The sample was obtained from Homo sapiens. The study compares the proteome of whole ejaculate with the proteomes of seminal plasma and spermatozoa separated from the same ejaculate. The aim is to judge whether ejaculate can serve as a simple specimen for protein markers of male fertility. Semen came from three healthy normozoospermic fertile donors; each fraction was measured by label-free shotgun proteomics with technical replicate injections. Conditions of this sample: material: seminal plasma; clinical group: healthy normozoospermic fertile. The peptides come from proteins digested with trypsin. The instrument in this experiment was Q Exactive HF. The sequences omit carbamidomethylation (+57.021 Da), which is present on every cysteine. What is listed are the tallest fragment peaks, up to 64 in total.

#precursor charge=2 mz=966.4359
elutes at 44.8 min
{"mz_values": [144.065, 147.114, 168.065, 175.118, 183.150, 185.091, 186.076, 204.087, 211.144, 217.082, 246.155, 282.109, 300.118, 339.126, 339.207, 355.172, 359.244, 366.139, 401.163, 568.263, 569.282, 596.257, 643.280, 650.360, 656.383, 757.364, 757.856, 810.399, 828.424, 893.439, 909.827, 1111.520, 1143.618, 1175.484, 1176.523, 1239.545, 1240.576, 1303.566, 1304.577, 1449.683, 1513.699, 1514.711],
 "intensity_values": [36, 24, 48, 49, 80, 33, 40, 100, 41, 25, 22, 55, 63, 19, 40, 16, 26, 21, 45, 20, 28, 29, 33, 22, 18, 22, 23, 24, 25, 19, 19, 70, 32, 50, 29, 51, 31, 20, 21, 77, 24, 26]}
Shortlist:
  DTTTPIQSM[+15.9949]MCQYLAR, probability 55%
  DTTTPIQSMM[+15.9949]CQYLAR, probability 45%
The peaks do not settle the modification site.
From protein: Glycodelin (PAEP, P09466)
Location: 127-142
Organism: Homo sapiens
Neutral mass: 1930.857 Da
Labelled peaks (best match): 175.12 is y1 | 246.16 is y2 | 359.24 is y3 | 650.36 is y5 | 810.40 is y6 | 1175.48 is y9 | 1303.57 is y10 | 1513.70 is y12 | 217.08 is b2 | 757.36 is b7 | 643.28 is y10-18^2+ | 300.12 is b3-18 | 401.16 is b4-18 | 1304.58 is y10 13C | 1514.71 is y12 13C